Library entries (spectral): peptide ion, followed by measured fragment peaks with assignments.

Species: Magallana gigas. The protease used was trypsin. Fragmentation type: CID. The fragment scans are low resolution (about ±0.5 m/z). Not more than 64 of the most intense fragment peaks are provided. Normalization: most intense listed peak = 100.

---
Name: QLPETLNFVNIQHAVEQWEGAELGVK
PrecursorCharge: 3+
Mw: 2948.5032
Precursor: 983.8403
mz: [416.43, 673.36, 683.14, 759.37, 777.20, 794.23, 795.01, 802.42, 844.17, 861.17, 897.70, 898.39, 903.70, 914.63, 926.24, 929.83, 941.64, 944.56, 954.67, 956.17, 957.39, 959.91, 966.45, 967.53, 972.05, 972.75, 1004.34, 1019.36, 1024.20, 1031.47, 1039.86, 1052.09, 1066.46, 1077.51, 1078.19, 1116.71, 1119.86, 1126.28, 1130.36, 1131.10, 1134.84, 1135.46, 1155.14, 1160.78, 1181.56, 1191.21, 1198.72, 1219.80, 1224.44, 1241.76, 1245.57, 1246.60, 1258.56, 1259.52, 1328.48, 1344.29, 1345.35, 1346.28, 1353.99, 1354.92, 1355.65, 1380.01, 1393.44, 1402.55]
intensity: [3, 7, 4, 4, 6, 6, 5, 7, 7, 4, 10, 6, 74, 5, 4, 4, 4, 4, 17, 3, 3, 4, 4, 4, 8, 14, 6, 4, 3, 5, 6, 4, 5, 4, 8, 3, 3, 4, 6, 4, 23, 6, 4, 4, 5, 7, 5, 3, 3, 7, 7, 4, 3, 4, 3, 3, 6, 3, 5, 100, 56, 4, 4, 3]
ann: [null, "y7", null, null, null, null, null, "y8", null, null, "y16^2", null, "y24^3", null, null, null, null, null, "y17^2", null, null, null, null, null, null, "b17-H2O^2", null, null, null, null, null, null, null, "y19^2", null, null, null, null, null, null, "y20^2", null, null, null, null, "y21^2", null, null, null, null, "y11", "y11 iso1", null, null, null, null, null, null, null, "y24^2", null, null, null, null]
ID confidence: secure

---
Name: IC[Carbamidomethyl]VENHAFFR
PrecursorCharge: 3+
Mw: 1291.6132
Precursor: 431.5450
mz: [131.19, 196.15, 216.12, 217.14, 246.18, 257.16, 272.22, 274.19, 292.41, 300.24, 306.73, 319.03, 320.92, 343.12, 356.59, 363.35, 373.34, 377.15, 377.83, 389.29, 394.01, 396.34, 398.64, 402.33, 409.74, 413.05, 414.21, 415.24, 416.26, 417.34, 419.62, 420.38, 422.49, 423.34, 424.77, 425.61, 452.02, 460.86, 469.25, 482.08, 499.31, 501.86, 508.80, 510.37, 511.20, 531.63, 532.52, 534.23, 536.47, 540.21, 541.26, 545.86, 561.18, 562.24, 568.53, 581.54, 582.25, 583.22, 590.41, 591.16, 601.28, 637.35, 662.38, 714.44]
intensity: [2, 2, 11, 10, 2, 4, 2, 11, 2, 3, 2, 2, 6, 4, 2, 2, 3, 5, 2, 2, 3, 7, 2, 2, 2, 8, 3, 2, 2, 2, 8, 3, 24, 3, 2, 3, 5, 7, 5, 3, 3, 9, 2, 100, 6, 5, 2, 8, 6, 6, 2, 2, 7, 3, 2, 7, 4, 2, 65, 3, 3, 2, 2, 2]
ann: [null, null, null, null, null, null, null, "b2", null, null, null, null, null, null, null, null, null, "b6^2", null, null, null, "y6^2", null, null, null, "b7^2", null, null, null, null, null, null, null, null, null, null, null, "y7^2", "y3", null, null, null, null, "y8^2", null, null, null, null, null, "y4", "y4 iso1", null, null, null, null, null, null, null, "y9^2", null, null, null, null, null]
ID confidence: secure